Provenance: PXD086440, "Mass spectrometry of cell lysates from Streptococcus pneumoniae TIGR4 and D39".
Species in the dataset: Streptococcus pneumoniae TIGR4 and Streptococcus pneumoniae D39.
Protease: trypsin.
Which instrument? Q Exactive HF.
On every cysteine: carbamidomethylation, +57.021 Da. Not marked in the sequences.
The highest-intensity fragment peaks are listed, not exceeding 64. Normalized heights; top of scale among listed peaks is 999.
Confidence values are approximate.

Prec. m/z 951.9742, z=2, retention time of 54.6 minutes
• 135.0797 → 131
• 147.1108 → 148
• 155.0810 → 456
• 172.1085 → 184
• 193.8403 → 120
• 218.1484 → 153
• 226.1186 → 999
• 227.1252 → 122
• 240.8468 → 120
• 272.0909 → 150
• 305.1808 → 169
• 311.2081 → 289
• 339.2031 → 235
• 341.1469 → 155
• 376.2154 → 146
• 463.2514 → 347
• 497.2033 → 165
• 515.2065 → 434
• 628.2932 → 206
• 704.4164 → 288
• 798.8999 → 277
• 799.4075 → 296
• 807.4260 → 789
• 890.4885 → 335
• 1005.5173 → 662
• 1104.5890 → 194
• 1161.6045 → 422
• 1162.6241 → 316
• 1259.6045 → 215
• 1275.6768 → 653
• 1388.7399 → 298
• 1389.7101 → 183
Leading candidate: SSDPGALNGVDADKLSASAK
P(correct): 99%
Calculated monoisotopic mass: 1901.9330 Da
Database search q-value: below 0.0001
Organism: Streptococcus pneumoniae
Neutral mass: 1901.934 Da
Assignments:
y1 147.1108
int PG 155.0810
y2 218.1484
int PGA 226.1186
b3-18 272.0909
y3 305.1808
int PGAL 339.2031
int DPGA 341.1469
y4 376.2154
y5 463.2514
b6-18 497.2033
b6 515.2065
b7 628.2932
y7 704.4164
y17-17^2 798.8999
y17-17^2 isotope 799.4075
y17^2 807.4260
y9 890.4885
y10 1005.5173
y11 1104.5890
y12 1161.6045
y14 1388.7399